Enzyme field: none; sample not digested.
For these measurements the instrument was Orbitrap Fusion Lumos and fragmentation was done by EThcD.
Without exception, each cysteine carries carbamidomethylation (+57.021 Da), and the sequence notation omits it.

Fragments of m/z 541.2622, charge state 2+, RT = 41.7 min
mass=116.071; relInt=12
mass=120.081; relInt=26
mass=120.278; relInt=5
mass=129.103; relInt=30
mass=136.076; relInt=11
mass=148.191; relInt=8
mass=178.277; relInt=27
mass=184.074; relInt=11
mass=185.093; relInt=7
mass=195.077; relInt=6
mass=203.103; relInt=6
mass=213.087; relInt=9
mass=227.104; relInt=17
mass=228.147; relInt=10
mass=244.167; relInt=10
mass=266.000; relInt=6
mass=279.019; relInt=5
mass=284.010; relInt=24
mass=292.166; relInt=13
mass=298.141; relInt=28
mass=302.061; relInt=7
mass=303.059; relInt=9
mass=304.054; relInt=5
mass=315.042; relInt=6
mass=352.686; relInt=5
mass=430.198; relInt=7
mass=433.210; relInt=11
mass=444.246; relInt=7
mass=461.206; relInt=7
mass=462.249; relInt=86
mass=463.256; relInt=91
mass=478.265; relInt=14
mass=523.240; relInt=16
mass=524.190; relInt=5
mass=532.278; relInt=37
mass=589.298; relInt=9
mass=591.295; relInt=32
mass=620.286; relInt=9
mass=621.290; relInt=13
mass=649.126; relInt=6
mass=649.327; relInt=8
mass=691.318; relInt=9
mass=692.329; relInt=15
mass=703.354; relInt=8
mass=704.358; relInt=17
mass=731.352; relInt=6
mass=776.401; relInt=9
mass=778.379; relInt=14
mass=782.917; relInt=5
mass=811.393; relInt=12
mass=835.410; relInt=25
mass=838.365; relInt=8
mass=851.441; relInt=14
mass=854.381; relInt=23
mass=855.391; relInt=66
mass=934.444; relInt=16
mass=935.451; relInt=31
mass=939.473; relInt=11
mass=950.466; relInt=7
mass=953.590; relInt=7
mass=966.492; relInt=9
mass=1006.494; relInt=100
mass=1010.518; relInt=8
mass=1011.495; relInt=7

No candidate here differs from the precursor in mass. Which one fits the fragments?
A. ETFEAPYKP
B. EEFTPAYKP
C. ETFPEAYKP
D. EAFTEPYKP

Answer: C
Looking at matched b, y, c and z ions, we get 10 for A, 9 for B, 14 for C and 7 for D.

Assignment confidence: confident
Peaks accounted for: y1 (116.07) | Imm-F (120.08) | Imm-Y (136.08) | a2 (203.10) | b2-H2O (213.09) | z2 (228.15) | y2 (244.17) | int PEA (298.14) | y6^2 (352.69) | int PEAY (461.21) | z4 (462.25) | z4+H (463.26) | y4 (478.27) | y5-H2O (589.30) | z5 (591.30) | c5-H (620.29) | c5 (621.29) | c6-H (691.32) | c6 (692.33) | y6 (704.36) | z7 (835.41) | b7 (838.37) | y7 (851.44) | c7-H (854.38) | c7 (855.39) | y8-NH3 (935.45)